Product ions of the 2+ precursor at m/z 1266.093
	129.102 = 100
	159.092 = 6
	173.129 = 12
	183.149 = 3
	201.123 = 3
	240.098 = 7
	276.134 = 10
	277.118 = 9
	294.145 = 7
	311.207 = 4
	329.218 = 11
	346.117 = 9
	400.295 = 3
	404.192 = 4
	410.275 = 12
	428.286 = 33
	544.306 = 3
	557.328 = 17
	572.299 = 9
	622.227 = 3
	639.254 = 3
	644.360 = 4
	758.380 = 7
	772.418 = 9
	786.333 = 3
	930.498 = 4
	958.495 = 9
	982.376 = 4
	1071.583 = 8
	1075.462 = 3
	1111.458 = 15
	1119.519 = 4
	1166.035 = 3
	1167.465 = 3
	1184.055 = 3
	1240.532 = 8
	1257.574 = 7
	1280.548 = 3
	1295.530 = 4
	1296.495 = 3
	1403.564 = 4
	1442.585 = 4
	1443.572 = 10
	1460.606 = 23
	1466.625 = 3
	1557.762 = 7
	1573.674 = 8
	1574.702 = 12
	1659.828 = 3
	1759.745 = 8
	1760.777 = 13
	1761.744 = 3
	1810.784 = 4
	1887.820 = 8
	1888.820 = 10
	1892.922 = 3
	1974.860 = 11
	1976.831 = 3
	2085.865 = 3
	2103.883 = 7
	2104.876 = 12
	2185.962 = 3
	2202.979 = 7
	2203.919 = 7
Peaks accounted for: 294.145 is y2 +QF, 639.254 is y5 +C[+57.0215]GQ, 786.333 is y6 +F, 1111.458 is y9 +HTS, 1403.564 is y11 +YE, 1460.606 is y12 +G, 1573.674 is y13 +I, 1759.745 is y14 +W, 1887.820 is y16 +GA, 1974.860 is y17 +S, 2103.883 is y18 +E, 2202.979 is y19 +V, 1166.035 is y20^2 +K, 201.123 is b2 +SL, 329.218 is b3 +K, 428.286 is b4 +V, 557.328 is b5 +E, 644.360 is b6 +S, 772.418 is b8 +GA, 958.495 is b9 +W, 1071.583 is b10 +I, 1557.762 is b14, 1892.922 is b17 +TSF, 1119.519 is b20^2 +C[+57.0215]GQ, 276.134 is y2-18, 277.118 is y2-17, 404.192 is y3-18, 622.227 is y5-17, 1442.585 is y12-18, 1443.572 is y12-17, 2085.865 is y18-18, 311.207 is b3-18, 410.275 is b4-18, 173.129 is a2, 400.295 is a4, 930.498 is a9, 1257.574 is parent-17^2, 346.117 is internal-C[+57.0215]GQ, 159.092 is imm W, 1888.820 is y16 M+1, 2104.876 is y18 M+1
Peptide candidates:
  SLKVESGAWIGYEHTSFC[+57.0215]GQQF (99%)
Explained intensity: 61%
Bond coverage: 14 of 21
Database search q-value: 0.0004
Protein: Beta-crystallin A3 (CRYBA1, P05813)
Protein's organism: Homo sapiens
Residues whose order the peaks leave open: S1-L2, G7-A8, Y12-E13, T15-S16, C18-Q20, Q21-F22

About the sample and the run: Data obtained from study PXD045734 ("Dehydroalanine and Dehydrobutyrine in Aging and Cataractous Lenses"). The sample derives from Homo sapiens. For digestion, trypsin was used. Fragment spectra were generated by HCD and measured on Q Exactive.